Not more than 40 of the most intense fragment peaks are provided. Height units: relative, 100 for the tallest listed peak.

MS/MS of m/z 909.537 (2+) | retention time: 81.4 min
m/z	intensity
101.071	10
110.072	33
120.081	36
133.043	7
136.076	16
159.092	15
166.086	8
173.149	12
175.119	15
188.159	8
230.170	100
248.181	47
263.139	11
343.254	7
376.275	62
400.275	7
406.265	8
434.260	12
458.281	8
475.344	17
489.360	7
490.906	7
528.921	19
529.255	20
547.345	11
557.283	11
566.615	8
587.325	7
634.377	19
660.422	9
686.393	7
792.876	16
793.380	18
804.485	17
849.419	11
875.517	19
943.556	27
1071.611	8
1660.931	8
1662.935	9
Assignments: y1+ at 376.275; y2+ at 475.344; y5+ at 660.422; y7+ at 943.556; y9+ at 1071.611; b2+ at 434.260; b3+ at 547.345; b4+ at 634.377; b6+ at 804.485; b7+ at 875.517; a2+ at 406.265; imm(F) at 120.081; imm(W) at 159.092; cleaved tag at 230.170
Matches:
#1 [TMT6plex]-GFISLGAPWGGAVK[TMT6plex] (confident, 99%)
PTMs: a TMT 6/10/11-plex tag on the N-terminus and a TMT 6/10/11-plex tag on K14
Bond coverage: 9 of 13
Source protein: Phosphatidylcholine-sterol acyltransferase (LCAT, A0A669DUV3)
Residues: 229-242
Organism: Oreochromis niloticus
Order not shown by the fragments: G1-F2, P8-W9, G10-A12

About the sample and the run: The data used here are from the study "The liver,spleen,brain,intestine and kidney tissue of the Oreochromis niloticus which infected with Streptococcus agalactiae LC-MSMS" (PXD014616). The material is from Oreochromis niloticus niloticus. The digesting enzyme was trypsin. Fragmentation: HCD; instrument: Q Exactive.